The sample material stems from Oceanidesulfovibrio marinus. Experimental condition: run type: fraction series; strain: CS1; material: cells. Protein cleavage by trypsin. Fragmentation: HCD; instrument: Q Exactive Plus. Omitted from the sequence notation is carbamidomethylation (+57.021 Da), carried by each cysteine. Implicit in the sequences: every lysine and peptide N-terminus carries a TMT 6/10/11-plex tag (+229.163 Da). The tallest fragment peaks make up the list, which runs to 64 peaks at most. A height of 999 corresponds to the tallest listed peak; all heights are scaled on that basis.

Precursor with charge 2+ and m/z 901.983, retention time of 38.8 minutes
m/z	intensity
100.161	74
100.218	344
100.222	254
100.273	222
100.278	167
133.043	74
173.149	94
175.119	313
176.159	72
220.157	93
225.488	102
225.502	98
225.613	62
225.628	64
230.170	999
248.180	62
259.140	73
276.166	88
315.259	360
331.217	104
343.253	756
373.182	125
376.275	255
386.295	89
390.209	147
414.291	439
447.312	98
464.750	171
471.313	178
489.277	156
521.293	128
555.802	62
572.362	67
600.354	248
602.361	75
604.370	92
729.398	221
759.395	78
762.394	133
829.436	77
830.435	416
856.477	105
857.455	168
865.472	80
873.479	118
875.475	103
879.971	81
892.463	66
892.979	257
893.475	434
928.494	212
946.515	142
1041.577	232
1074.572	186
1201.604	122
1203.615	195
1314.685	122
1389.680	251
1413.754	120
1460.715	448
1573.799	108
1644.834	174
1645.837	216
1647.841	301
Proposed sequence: LAGEEQALCIVNTR - 0.99
Mods: only the fixed ones | Calculated mass: 1801.9559 Da | Intensity explained: 64% | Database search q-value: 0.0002
Peak identities:
100.161	74	unknown
100.218	344	unknown
100.222	254	unknown
100.273	222	unknown
100.278	167	unknown
133.043	74	imm C(cam)
173.149	94	unknown
175.119	313	y1
176.159	72	unknown
220.157	93	unknown
225.488	102	unknown
225.502	98	unknown
225.613	62	unknown
225.628	64	unknown
230.170	999	cleaved tag
248.180	62	unknown
259.140	73	y2-NH3
276.166	88	y2
315.259	360	a1
331.217	104	unknown
343.253	756	b1
373.182	125	y3-NH3
376.275	255	unknown
386.295	89	a2
390.209	147	y3
414.291	439	b2
447.312	98	unknown
464.750	171	y8-H2O^2
471.313	178	b3
489.277	156	y4
521.293	128	unknown
555.802	62	unknown
572.362	67	a4
600.354	248	b4
602.361	75	y5
604.370	92	unknown
729.398	221	b5
759.395	78	unknown
762.394	133	y6
829.436	77	unknown
830.435	416	unknown
856.477	105	unknown
857.455	168	b6
865.472	80	unknown
873.479	118	unknown
875.475	103	y7
879.971	81	unknown
892.463	66	unknown
892.979	257	precursor-H2O^2
893.475	434	precursor-NH3^2
928.494	212	b7
946.515	142	y8
1041.577	232	b8
1074.572	186	y9
1201.604	122	b9
1203.615	195	y10
1314.685	122	b10
1389.680	251	y12
1413.754	120	b11
1460.715	448	y13
1573.799	108	unknown
1644.834	174	unknown
1645.837	216	unknown
1647.841	301	unknown